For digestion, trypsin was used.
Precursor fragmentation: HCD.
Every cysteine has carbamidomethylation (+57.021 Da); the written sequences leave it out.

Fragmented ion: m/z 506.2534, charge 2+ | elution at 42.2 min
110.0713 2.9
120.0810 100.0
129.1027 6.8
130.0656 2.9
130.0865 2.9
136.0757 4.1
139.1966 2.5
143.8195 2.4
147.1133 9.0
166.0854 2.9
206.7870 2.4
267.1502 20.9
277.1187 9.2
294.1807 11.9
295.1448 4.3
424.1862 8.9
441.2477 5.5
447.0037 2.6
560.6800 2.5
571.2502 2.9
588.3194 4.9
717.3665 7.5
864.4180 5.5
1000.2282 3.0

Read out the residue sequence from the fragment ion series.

Precursor m/z 506.2534, charge 2+, neutral mass 1010.492 Da.

The y series is read from the C-terminus and starts from water plus a proton (19.018):
y1 147.1133: +128.0955 = K
y2 294.1807: +147.0674 = F
y3 441.2477: +147.0670 = F
y4 588.3194: +147.0717 = F
y5 717.3665: +129.0471 = E
y6 864.4180: +147.0515 = F
From the end of the y ladder to the whole peptide (MH+): 147.08 = F

b ladder (N-terminus first), start = proton (1.007):
b2 295.1448: +294.1375 = maybe F + F
b3 424.1862: +129.0414 = E
b4 571.2502: +147.0640 = F
Gap from the last b ion to MH+ - H2O: 422.24 = a gap, not read here

The matching peptide is FFEFFFK; 1010.490 Da is its calculated mass.

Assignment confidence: 0.99
What each peak is: 147.1133 is y1, 294.1807 is y2, 441.2477 is y3, 588.3194 is y4, 717.3665 is y5, 864.4180 is y6, 295.1448 is b2, 424.1862 is b3, 571.2502 is b4, 129.1027 is y1-H2O, 130.0865 is y1-NH3, 267.1502 is a2, 277.1187 is int(FE), 120.0810 is immonium F